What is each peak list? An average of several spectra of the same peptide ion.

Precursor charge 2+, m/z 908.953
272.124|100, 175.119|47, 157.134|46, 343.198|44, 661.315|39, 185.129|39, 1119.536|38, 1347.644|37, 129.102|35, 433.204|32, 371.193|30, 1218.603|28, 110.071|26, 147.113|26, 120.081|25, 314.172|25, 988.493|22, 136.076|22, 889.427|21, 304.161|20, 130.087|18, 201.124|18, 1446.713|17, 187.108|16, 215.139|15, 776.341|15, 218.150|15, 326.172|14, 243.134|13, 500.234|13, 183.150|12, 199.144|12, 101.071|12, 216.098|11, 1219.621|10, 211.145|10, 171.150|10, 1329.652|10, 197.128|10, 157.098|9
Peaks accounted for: 175.119 = y1, 304.161 = y2, 433.204 = y3, 661.315 = y5, 776.341 = y6, 889.427 = y7, 988.493 = y8, 1119.536 = y9, 1218.603 = y10, 1347.644 = y11, 1446.713 = y12, 157.098 = b2, 272.124 = b3, 371.193 = b4, 129.102 = a2, 343.198 = a4, 171.150 = internal-VV-CO, 199.144 = internal-VV, 314.172 = internal-DVV, 1219.621 = y10 isotope
Ranked matches:
#1 VGDVVEVMVLDIDEER (0.99)
Mods: none
Chemical formula: C77H129N19O29S
Share of listed intensity explained: 62%
From protein: Small ribosomal subunit protein bS1 (rpsA, P0AG67)
Protein's organism: Escherichia coli

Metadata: This sample is of Escherichia coli origin. MS2 fragmentation method: HCD.